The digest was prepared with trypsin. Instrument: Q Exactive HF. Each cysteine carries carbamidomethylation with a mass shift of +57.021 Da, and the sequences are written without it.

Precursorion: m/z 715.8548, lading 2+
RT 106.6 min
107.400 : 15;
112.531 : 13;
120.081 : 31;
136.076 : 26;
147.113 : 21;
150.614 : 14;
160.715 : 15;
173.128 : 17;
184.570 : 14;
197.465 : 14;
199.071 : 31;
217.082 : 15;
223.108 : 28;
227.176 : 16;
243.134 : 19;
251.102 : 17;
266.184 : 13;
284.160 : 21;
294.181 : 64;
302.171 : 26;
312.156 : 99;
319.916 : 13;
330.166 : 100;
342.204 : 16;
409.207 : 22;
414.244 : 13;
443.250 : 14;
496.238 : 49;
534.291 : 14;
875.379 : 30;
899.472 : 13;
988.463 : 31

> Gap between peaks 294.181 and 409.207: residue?
The two peaks differ by 115.026; this matches aspartate (D), residue mass 115.027.

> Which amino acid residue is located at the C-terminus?
That is lysine (K).

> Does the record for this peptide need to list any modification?
Yes; acetylation on the N-terminus.

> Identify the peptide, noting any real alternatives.
[Acetyl]-SSLLISYESDFK
Assignment confidence: 0.99
Not ruled out: none found

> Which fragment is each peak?
120.081  imm. F
136.076  imm. Y
147.113  y1
199.071  b2-H2O
217.082  b2
223.108  internal-SY-CO
227.176  internal-LL
251.102  internal-SY
294.181  y2
302.171  a3
312.156  b3-H2O
330.166  b3
409.207  y3
443.250  b4
496.238  y4
875.379  y7
988.463  y8

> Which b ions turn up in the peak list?
b2, b3 and b4.